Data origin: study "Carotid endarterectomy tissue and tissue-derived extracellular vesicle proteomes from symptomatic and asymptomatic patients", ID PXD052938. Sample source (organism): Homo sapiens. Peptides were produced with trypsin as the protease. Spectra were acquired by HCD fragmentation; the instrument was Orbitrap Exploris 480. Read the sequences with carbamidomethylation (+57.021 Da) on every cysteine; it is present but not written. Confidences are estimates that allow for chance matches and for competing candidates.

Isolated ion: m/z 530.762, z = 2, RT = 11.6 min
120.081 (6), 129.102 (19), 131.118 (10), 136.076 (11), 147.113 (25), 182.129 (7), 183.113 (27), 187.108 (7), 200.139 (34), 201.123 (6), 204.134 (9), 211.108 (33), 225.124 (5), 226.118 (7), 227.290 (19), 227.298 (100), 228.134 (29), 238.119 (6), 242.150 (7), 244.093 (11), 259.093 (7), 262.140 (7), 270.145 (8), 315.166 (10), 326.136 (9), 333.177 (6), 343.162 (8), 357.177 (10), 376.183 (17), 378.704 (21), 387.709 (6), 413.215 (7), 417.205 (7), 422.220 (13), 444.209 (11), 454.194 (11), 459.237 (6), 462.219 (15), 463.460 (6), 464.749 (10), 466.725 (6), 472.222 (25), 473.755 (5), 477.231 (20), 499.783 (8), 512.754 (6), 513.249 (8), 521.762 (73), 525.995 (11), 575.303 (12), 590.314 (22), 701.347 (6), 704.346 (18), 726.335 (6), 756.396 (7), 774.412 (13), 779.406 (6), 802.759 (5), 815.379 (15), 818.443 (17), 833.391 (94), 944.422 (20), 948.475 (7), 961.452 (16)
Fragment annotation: 129.102: y(1)-H2O, 147.113: y(1), 187.108: y(2)-NH3, 200.139: a(2), 204.134: y(2), 211.108: b(2)-NH3, 228.134: b(2), 259.093: internal EE, 315.166: y(3)-H2O, 333.177: y(3), 357.177: b(3), 444.209: y(4)-H2O, 462.219: y(4), 472.222: y(8)-H2O++, 521.762: prec-H2O++, 575.303: y(5), 704.346: y(6), 815.379: y(7)-H2O, 833.391: y(7), 944.422: y(8)-NH3, 961.452: y(8)
ID: VQEEIEEGK [99%]
Modifications: none | Formula: C44H73N11O19 | Calculated mass: 1059.5084 Da | Intensity explained: 49%